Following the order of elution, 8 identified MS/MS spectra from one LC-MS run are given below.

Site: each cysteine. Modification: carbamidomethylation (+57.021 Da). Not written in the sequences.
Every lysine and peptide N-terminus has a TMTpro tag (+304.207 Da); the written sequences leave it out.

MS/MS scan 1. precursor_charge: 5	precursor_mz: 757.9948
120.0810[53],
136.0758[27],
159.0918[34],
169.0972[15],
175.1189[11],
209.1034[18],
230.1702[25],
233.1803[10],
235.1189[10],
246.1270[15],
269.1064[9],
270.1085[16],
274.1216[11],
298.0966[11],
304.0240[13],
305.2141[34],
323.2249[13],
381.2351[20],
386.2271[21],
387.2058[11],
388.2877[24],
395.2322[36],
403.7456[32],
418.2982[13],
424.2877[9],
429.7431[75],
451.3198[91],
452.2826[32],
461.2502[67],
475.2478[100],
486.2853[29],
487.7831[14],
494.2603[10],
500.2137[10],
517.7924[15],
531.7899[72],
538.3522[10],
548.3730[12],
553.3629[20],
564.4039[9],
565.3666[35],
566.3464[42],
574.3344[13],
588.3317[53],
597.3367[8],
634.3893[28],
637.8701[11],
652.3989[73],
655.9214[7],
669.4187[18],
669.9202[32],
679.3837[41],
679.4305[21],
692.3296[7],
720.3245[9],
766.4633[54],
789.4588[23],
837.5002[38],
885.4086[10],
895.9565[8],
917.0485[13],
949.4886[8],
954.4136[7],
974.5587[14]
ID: FLSHCLLVTLACHHPGDFTPAMHASLDK selected as M+2 [99%]
Molecular formula: C157[13C]14H265N41[15N]4O45S3
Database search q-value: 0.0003
Precursor neutral mass: 3784.938 Da (M+2 peak)
Marked peaks: 120.0810 = F immonium | 169.0972 = int PA | 209.1034 = int HA | 235.1189 = int HP | 246.1270 = int CL-28 | 269.1064 = int MH | 270.1085 = int PGD | 274.1216 = int CL | 298.0966 = int HC | 305.2141 = whole tag | 386.2271 = b4-18^2 | 387.2058 = int CLL | 395.2322 = b4^2 | 424.2877 = a1 | 451.3198 = y1 | 452.2826 = b1 | 475.2478 = b5^2 | 487.7831 = y6^2 | 531.7899 = b6^2 | 565.3666 = b2 | 566.3464 = y2 | 588.3317 = b7^2 | 634.3893 = b3-18 | 637.8701 = b8^2 | 652.3989 = b3 | 679.3837 = b9-18^2 | 679.4305 = y3 | 766.4633 = y4 | 789.4588 = b4 | 837.5002 = y5 | 895.9565 = y14^2 | 949.4886 = b5 | 974.5587 = y6

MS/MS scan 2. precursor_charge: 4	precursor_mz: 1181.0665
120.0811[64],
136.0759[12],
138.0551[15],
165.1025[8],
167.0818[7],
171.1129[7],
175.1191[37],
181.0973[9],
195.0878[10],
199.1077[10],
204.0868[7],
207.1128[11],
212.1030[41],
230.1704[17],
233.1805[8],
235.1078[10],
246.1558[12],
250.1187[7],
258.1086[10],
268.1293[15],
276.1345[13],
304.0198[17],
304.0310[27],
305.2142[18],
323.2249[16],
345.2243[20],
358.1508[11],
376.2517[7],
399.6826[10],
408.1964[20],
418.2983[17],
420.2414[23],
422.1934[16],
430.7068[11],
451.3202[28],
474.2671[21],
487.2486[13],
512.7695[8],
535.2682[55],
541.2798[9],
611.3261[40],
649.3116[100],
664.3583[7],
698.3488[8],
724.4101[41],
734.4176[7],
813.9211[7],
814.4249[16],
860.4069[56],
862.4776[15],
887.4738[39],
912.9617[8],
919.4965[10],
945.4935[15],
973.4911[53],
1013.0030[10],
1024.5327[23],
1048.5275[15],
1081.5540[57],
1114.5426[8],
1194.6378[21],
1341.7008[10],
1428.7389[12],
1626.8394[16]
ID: DDNPNLPPFQRPEAEAMCTSFQENPTSFLGHYLHEVAR selected as M+2 [95%]
Molecular formula: C201[13C]7H309N55[15N]2O65S2
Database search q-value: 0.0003
From protein: Albumin (Alb, P02770)
Precursor neutral mass: 4720.237 Da (M+2 peak)
Marked peaks: 120.0811 = F immonium | 136.0759 = Y immonium | 171.1129 = int LG | 175.1191 = y1 | 181.0973 = int PT-18 | 195.0878 = int GH | 199.1077 = int PT | 207.1128 = int SF-28 | 212.1030 = int NP | 235.1078 = int SF | 246.1558 = y2 | 258.1086 = int QE | 276.1345 = int FQ | 305.2142 = whole tag | 345.2243 = y3 | 358.1508 = int GHY | 420.2414 = b1 | 474.2671 = y4 | 512.7695 = y8^2 | 535.2682 = b2 | 541.2798 = y9^2 | 611.3261 = y5 | 649.3116 = b3 | 724.4101 = y6 | 813.9211 = y14^2 | 814.4249 = y14^2 M+1 | 860.4069 = b5 | 887.4738 = y7 | 912.9617 = b13^2 | 945.4935 = a6 | 973.4911 = b6 | 1013.0030 = b15^2 | 1024.5327 = y8 | 1048.5275 = b16^2 | 1081.5540 = y9 | 1194.6378 = y10 | 1341.7008 = y11 | 1428.7389 = y12 | 1626.8394 = y14

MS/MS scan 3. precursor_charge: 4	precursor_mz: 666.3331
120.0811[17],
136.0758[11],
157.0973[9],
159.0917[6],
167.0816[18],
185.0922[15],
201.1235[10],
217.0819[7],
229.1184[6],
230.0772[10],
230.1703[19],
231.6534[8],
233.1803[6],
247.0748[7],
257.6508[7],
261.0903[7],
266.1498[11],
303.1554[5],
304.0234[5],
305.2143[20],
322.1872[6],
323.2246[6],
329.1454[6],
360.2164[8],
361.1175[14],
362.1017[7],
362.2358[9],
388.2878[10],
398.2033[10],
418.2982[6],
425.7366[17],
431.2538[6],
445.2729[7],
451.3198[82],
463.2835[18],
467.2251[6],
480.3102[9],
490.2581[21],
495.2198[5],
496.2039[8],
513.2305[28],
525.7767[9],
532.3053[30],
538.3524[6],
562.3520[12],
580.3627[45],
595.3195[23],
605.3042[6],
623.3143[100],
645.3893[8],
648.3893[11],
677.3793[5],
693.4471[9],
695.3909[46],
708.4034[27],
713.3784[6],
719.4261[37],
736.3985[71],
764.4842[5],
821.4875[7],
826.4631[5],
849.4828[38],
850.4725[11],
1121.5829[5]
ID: GTCILPSVNDMMDDIDEK selected as M+1 [90%]
Molecular formula: C99[13C]14H187N23[15N]4O39S3
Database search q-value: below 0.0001
From protein: Flavin-containing monooxygenase 3 (Fmo3, Q9EQ76)
Precursor neutral mass: 2661.303 Da (M+1 peak)
Marked peaks: 157.0973 = int PS-28 | 167.0816 = int PS-18 | 185.0922 = int PS | 201.1235 = int DI-28 | 229.1184 = int DI | 230.0772 = int ND | 247.0748 = int DM | 305.2143 = whole tag | 329.1454 = int VND | 361.1175 = int NDM | 362.1017 = int MDD | 362.2358 = b1 | 398.2033 = int PSVN | 445.2729 = b2-18 | 451.3198 = y1 | 463.2835 = b2 | 513.2305 = int PSVND | 562.3520 = y2-18 | 580.3627 = y2 | 595.3195 = a3 | 605.3042 = b3-18 | 623.3143 = b3 | 677.3793 = y3-18 | 695.3909 = y3 | 708.4034 = a4 | 736.3985 = b4 | 821.4875 = a5 | 849.4828 = b5

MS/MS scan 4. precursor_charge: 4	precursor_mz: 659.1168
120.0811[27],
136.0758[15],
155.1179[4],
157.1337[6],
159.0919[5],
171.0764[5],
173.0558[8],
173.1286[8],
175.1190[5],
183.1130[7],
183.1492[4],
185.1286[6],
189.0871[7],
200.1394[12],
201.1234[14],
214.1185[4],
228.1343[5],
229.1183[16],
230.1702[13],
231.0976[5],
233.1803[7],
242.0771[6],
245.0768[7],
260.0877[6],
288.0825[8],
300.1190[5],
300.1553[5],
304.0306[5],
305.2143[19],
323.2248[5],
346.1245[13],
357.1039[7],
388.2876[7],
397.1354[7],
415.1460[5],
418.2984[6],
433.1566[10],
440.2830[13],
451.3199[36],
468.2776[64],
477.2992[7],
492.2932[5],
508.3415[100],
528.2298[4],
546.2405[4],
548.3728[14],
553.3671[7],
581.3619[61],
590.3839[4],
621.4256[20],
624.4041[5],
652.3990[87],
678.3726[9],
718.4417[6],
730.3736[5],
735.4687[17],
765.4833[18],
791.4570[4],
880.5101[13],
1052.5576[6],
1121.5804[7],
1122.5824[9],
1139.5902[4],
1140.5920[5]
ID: YIALDGDSLSTEDLVNLGK selected as M+2 [99%]
Molecular formula: C104[13C]14H193N23[15N]4O39
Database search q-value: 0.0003
From protein: Histidine ammonia-lyase (Hal, P21213)
Precursor neutral mass: 2632.438 Da (M+2 peak)
Marked peaks: 136.0758 = Y immonium | 157.1337 = int IA-28 | 171.0764 = int ST-18 | 173.0558 = int DG | 173.1286 = int SL-28 | 183.1130 = int SL-18 | 185.1286 = int IA | 189.0871 = int ST | 200.1394 = int NL-28 | 201.1234 = int SL | 214.1185 = int VN | 228.1343 = int NL | 229.1183 = int LD | 231.0976 = int TE | 242.0771 = int GDS-18 | 245.0768 = int ED | 260.0877 = int GDS | 288.0825 = int DGD | 300.1553 = int ALD | 305.2143 = whole tag | 346.1245 = int TED | 433.1566 = int STED | 440.2830 = a1 | 451.3199 = y1 | 468.2776 = b1 | 508.3415 = y2 | 553.3671 = a2 | 581.3619 = b2 | 621.4256 = y3 | 624.4041 = a3 | 652.3990 = b3 | 718.4417 = y4-17 | 735.4687 = y4 | 765.4833 = b4 | 880.5101 = b5 | 1052.5576 = b7 | 1121.5804 = b8-18 | 1122.5824 = b8-18 M+1 | 1139.5902 = b8 | 1140.5920 = b8 M+1

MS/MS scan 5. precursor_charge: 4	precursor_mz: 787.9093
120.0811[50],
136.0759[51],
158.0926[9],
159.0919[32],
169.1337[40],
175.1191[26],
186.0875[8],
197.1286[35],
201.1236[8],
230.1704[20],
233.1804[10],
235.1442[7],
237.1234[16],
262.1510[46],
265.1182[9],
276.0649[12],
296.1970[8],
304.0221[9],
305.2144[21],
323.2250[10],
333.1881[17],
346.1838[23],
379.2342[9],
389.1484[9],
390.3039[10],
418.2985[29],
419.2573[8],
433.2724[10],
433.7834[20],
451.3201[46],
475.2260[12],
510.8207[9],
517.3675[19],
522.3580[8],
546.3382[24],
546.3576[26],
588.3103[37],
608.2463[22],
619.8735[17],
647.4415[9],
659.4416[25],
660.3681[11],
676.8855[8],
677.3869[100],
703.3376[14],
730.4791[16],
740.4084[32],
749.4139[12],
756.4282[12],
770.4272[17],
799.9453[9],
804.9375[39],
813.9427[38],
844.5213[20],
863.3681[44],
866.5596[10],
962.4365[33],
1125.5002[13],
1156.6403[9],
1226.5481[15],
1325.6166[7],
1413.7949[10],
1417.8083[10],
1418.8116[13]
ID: KEPGAFDWSPVVTYVCDLEGNR selected as M+1 [99%]
Molecular formula: C129[13C]14H217N31[15N]4O42S
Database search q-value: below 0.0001
From protein: Nicotinamide N-methyltransferase (Nnmt, A0ABK0M0V0)
Precursor neutral mass: 3147.608 Da (M+1 peak)
Marked peaks: 120.0811 = F immonium | 136.0759 = Y immonium | 158.0926 = y1-17 | 159.0919 = W immonium | 169.1337 = int PV-28 | 175.1191 = y1 | 197.1286 = int PV | 201.1236 = int VT | 237.1234 = int TY-28 | 265.1182 = int TY | 276.0649 = int CD | 296.1970 = int PVV | 305.2144 = whole tag | 346.1838 = y3 | 389.1484 = int DWS | 433.7834 = b2^2 | 475.2260 = y4 | 510.8207 = b4^2 | 546.3382 = b5^2 | 588.3103 = y5 | 619.8735 = b6^2 | 677.3869 = b7^2 | 703.3376 = y6 | 770.4272 = b8^2 | 804.9375 = b9-18^2 | 813.9427 = b9^2 | 863.3681 = y7 | 866.5596 = b2 | 962.4365 = y8 | 1125.5002 = y9 | 1226.5481 = y10 | 1325.6166 = y11

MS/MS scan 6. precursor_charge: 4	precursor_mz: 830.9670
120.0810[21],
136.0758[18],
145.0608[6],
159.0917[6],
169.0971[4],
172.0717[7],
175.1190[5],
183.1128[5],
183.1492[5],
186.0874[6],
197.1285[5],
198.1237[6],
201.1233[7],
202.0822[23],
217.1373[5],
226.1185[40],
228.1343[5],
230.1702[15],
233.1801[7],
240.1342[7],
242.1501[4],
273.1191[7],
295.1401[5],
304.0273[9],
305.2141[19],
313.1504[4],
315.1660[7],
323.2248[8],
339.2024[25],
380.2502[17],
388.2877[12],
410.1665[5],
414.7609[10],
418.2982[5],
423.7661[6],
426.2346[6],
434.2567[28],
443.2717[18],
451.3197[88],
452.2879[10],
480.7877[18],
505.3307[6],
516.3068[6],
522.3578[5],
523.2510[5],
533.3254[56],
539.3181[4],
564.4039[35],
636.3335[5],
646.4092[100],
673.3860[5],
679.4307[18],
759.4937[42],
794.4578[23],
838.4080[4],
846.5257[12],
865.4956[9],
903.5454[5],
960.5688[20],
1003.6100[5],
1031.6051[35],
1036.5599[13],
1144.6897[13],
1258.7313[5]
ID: EVILSGGAINSPQLLMLSGVGNADDLK selected as M+1 [99%]
Molecular formula: C133[13C]14H249N33[15N]4O46S
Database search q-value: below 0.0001
Precursor neutral mass: 3319.839 Da (M+1 peak)
Marked peaks: 145.0608 = int SG | 172.0717 = int GN | 183.1128 = int LS-18 | 186.0874 = int NA | 198.1237 = int PQ-28 | 201.1233 = int LS | 202.0822 = int NS | 226.1185 = int PQ | 228.1343 = int IN | 242.1501 = int QL | 273.1191 = int SGGA | 295.1401 = int SPQ-18 | 305.2141 = whole tag | 313.1504 = int SPQ | 315.1660 = int INS | 339.2024 = int PQL | 426.2346 = int SPQL | 434.2567 = b1 | 451.3197 = y1 | 452.2879 = int PQLL | 505.3307 = a2 | 533.3254 = b2 | 564.4039 = y2 | 646.4092 = b3 | 679.4307 = y3 | 759.4937 = b4 | 794.4578 = y4 | 846.5257 = b5 | 865.4956 = y5 | 903.5454 = b6 | 960.5688 = b7 | 1003.6100 = a8 | 1031.6051 = b8 | 1036.5599 = y7 | 1144.6897 = b9 | 1258.7313 = b10

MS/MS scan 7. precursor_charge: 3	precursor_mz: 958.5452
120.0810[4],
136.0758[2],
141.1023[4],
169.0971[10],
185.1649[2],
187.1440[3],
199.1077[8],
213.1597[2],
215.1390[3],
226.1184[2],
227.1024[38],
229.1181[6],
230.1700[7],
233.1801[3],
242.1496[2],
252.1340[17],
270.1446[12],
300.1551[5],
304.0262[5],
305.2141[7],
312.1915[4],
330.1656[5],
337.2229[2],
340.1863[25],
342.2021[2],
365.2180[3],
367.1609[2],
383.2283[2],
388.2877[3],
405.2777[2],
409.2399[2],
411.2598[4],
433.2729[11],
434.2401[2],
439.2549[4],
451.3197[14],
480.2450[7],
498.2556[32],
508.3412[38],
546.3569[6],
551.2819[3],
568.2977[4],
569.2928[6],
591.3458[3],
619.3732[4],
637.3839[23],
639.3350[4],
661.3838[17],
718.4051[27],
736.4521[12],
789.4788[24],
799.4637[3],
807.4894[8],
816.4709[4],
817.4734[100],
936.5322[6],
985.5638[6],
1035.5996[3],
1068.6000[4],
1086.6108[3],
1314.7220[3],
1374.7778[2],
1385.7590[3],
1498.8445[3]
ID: QLDGVPATIDALPEIVEAVEGK selected as M+1 [99%]
Molecular formula: C116[13C]14H216N26[15N]4O41
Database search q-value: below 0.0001
From protein: 2-Hydroxyacid oxidase 1 (Hao1, B0BNF9)
Precursor neutral mass: 2872.614 Da (M+1 peak)
Marked peaks: 141.1023 = int PA-28 | 169.0971 = int PA | 185.1649 = int IV-28 | 187.1440 = int TI-28 | 199.1077 = int PE-28 | 213.1597 = int IV | 215.1390 = int TI | 227.1024 = int PE | 229.1181 = int LD | 252.1340 = int PAT-18 | 270.1446 = int PAT | 300.1551 = int IDA | 305.2141 = whole tag | 330.1656 = int TID | 340.1863 = int LPE | 342.2021 = int EIV | 383.2283 = int PATI | 405.2777 = a1 | 433.2729 = b1 | 439.2549 = int PEIV | 451.3197 = y1 | 498.2556 = int PATID | 508.3412 = y2 | 546.3569 = b2 | 568.2977 = int PEIVE | 569.2928 = int PATIDA | 619.3732 = y3-18 | 637.3839 = y3 | 639.3350 = int PEIVEA | 661.3838 = b3 | 718.4051 = b4 | 736.4521 = y4 | 789.4788 = y5-18 | 799.4637 = b5-18 | 807.4894 = y5 | 817.4734 = b5 | 936.5322 = y6 | 985.5638 = b7 | 1035.5996 = y7 | 1068.6000 = b8-18 | 1086.6108 = b8 | 1314.7220 = b10 | 1374.7778 = y10 | 1385.7590 = b11 | 1498.8445 = b12

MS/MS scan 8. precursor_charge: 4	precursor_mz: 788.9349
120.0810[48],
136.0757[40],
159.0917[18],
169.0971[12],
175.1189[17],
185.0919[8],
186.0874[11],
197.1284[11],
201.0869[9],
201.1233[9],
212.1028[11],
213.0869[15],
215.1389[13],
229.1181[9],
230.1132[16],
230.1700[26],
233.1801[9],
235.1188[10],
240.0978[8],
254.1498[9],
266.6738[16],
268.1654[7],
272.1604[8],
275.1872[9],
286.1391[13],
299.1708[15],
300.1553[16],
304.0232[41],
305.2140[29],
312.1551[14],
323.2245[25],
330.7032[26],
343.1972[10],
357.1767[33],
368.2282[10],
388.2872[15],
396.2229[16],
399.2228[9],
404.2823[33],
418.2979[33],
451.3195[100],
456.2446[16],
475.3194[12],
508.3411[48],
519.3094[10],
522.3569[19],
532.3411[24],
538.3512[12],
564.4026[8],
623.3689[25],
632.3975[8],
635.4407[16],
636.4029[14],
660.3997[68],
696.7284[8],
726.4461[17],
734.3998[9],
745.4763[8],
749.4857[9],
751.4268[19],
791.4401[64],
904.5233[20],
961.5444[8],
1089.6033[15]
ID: VQQMIGQIDGLITQLETTQQN[+0.9840]GK [99%]
Molecular formula: C123[13C]14H232N32[15N]4O45S
Precursor mass error: +1.9 ppm
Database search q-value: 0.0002
From protein: Mitochondrial proton/calcium exchanger protein (Letm1, Q5XIN6)
Precursor neutral mass: 3151.710 Da
Marked peaks: 286.1391 = int IDG | 299.1708 = int IGQ | 305.2140 = whole tag | 343.1972 = int ITQ | 357.1767 = int QID | 399.2228 = int IDGL | 404.2823 = b1 | 451.3195 = y1 | 508.3411 = y2 | 532.3411 = b2 | 623.3689 = y3 | 660.3997 = b3 | 734.3998 = y4-17 | 751.4268 = y4 | 791.4401 = b4 | 904.5233 = b5 | 961.5444 = b6 | 1089.6033 = b7

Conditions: Material from Rattus norvegicus was analysed. Recorded for this sample: strain: Wistar (RjHan:WI), male; material: liver; fraction: 2. Proteins were cut into peptides with trypsin. Spectra were recorded on Q Exactive HF using HCD fragmentation.